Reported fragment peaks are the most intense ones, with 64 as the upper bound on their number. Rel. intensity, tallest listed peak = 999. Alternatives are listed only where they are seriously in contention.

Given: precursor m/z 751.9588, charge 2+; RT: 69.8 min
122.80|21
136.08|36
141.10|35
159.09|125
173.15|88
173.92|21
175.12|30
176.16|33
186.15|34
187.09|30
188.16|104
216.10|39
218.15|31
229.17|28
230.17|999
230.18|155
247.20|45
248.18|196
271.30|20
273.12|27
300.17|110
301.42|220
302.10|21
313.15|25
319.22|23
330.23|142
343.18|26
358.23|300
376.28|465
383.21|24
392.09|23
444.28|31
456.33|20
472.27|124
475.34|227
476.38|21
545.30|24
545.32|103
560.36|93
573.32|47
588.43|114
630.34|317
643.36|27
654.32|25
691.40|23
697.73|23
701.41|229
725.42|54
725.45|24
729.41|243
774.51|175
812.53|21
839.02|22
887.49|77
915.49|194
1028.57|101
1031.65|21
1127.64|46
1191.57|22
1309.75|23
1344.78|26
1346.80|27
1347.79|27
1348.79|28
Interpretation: [TMT6plex]-QNTGVWLVK[TMT6plex]
Estimated probability: 0.99
Other possibilities: none
Modifications: a TMT 6/10/11-plex tag on the N-terminus and a TMT 6/10/11-plex tag on K9
Calculated monoisotopic mass: 1501.9022 Da
Bond coverage: 8 of 8
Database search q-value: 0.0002
Protein: General transcription factor IIF subunit 2 (Gtf2f2, Q8R0A0)
Position in protein: 14-22
Taxon: Mus musculus
Measured neutral mass: 1501.903 Da
Explained peaks:
122.80|21 ?
136.08|36 ?
141.10|35 ?
159.09|125 imm W
173.15|88 ?
173.92|21 ?
175.12|30 ?
176.16|33 ?
186.15|34 ?
187.09|30 ?
188.16|104 ?
216.10|39 internal-NT
218.15|31 ?
229.17|28 ?
230.17|999 cleaved tag
230.18|155 ?
247.20|45 ?
248.18|196 ?
271.30|20 ?
273.12|27 internal-NTG
300.17|110 internal-WL
301.42|220 ?
302.10|21 ?
313.15|25 ?
319.22|23 ?
330.23|142 a1
343.18|26 internal-GVW
358.23|300 b1
376.28|465 y1
383.21|24 ?
392.09|23 ?
444.28|31 a2
456.33|20 ?
472.27|124 b2
475.34|227 y2
476.38|21 ?
545.30|24 ?
545.32|103 a3
560.36|93 ?
573.32|47 b3
588.43|114 y3
630.34|317 b4
643.36|27 ?
654.32|25 ?
691.40|23 ?
697.73|23 ?
701.41|229 a5
725.42|54 ?
725.45|24 ?
729.41|243 b5
774.51|175 y4
812.53|21 ?
839.02|22 ?
887.49|77 a6
915.49|194 b6
1028.57|101 b7
1031.65|21 y7
1127.64|46 b8
1191.57|22 ?
1309.75|23 ?
1344.78|26 ?
1346.80|27 ?
1347.79|27 ?
1348.79|28 ?

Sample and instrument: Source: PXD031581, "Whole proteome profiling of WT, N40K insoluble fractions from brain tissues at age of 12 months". The origin of the sample is Mus musculus. Conditions of this sample: run type: fraction series; material: hippocampus; time: 12 months of age; extract: RIPA-insoluble fraction (8 M urea, 2% SDS); tmt mix: wild type and N40K transgenic; fraction: 25. Protein cleavage by trypsin. Run on Q Exactive HF, fragmented with HCD.